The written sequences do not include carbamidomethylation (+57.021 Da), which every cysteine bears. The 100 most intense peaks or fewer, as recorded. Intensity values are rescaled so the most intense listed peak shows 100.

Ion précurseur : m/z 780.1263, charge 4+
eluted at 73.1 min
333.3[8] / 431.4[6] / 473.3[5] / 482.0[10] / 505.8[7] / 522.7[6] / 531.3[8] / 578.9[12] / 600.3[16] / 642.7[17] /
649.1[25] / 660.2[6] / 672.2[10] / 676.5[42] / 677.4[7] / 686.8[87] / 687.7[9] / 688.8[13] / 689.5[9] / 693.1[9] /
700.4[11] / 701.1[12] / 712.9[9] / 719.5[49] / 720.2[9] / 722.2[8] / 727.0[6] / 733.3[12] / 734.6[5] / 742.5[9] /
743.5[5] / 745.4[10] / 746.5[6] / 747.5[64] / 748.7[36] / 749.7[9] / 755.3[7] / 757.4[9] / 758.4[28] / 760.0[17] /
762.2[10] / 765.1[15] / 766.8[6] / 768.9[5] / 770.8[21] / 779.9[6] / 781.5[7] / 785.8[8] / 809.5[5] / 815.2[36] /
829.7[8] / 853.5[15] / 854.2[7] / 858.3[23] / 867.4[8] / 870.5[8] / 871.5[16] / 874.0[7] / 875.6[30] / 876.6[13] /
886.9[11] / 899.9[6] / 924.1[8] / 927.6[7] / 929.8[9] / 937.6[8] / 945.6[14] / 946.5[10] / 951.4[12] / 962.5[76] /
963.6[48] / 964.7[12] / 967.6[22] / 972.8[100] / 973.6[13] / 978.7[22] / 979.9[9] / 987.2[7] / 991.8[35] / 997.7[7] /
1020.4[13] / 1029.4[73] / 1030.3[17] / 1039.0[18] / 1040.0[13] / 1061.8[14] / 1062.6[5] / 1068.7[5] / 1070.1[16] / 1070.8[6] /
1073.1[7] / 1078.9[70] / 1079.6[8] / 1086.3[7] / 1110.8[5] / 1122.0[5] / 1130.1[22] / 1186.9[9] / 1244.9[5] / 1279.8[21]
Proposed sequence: SPPLYMYFRDEFPATQLVSQADVEDAK (very high)
Mods: none
Intensity explained: 37%
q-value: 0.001
Protein: Large ribosomal subunit protein uL3m (Tb03.5L5.850, Q580R4)
Protein positions: 383-409
Protein's organism: Trypanosoma brucei
Matched peaks:
* 333.3 = y(3)
* 482.0 = y(9)²⁺
* 531.3 = y(10)²⁺
* 676.5 = y(6)
* 677.4 = y(6)+i
* 689.5 = b(6)
* 747.5 = y(7)
* 858.3 = b(14)²⁺
* 875.6 = y(8)
* 876.6 = y(8)+i
* 945.6 = y(9)-NH3
* 946.5 = y(9)-NH3+i
* 962.5 = y(9)
* 963.6 = y(9)+i
* 972.8 = b(16)²⁺
* 1029.4 = b(17)²⁺
* 1061.8 = y(10)
* 1062.6 = y(10)+i
* 1078.9 = b(18)²⁺

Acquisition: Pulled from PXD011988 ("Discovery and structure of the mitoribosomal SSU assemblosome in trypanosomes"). Sampled organism(s): Trypanosoma brucei brucei TREU927. Experimental condition: strain: TREU927; material: affinity-purified mitoribosomal small subunit assembly intermediate. Digestion: trypsin. Recorded on LTQ Orbitrap Elite. The fragment scans are low resolution (about ±0.5 m/z).